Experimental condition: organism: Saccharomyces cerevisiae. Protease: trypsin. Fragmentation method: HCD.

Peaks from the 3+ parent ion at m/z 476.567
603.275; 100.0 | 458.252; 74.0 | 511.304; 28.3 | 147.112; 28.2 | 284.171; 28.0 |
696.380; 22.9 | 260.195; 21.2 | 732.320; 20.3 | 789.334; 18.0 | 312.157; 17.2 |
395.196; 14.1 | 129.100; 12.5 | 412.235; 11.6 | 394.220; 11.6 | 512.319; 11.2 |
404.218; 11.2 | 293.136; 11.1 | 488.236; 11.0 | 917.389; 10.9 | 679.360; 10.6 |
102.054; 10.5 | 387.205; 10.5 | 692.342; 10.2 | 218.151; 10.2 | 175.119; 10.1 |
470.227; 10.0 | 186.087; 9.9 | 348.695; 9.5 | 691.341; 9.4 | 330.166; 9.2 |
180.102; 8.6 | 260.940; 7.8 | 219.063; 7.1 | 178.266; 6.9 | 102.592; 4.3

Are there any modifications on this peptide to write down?
None to report.

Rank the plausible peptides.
{"RETTDEGQVQHK": "confident"}

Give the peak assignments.
102.054	Imm-E
147.112	y1
186.087	internal GQ
284.171	y2
293.136	b5-H2O++
348.695	y6++
387.205	b3
394.220	y3-H2O
395.196	y3-NH3
412.235	y3
470.227	b4-H2O
511.304	y4
603.275	b5
679.360	y6-NH3
696.380	y6
732.320	b6
789.334	b7
917.389	b8

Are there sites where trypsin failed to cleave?
1 skipped, after R1.

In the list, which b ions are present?
b3, b5, b6, b7 and b8.

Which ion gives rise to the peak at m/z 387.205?
m/z 387.205 is assigned as b3, that is, the first 3 residues (RET), charge 1+.

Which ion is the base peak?
Peak m/z 603.275 -> b5: the first 5 residues (RETTD), charge 1+.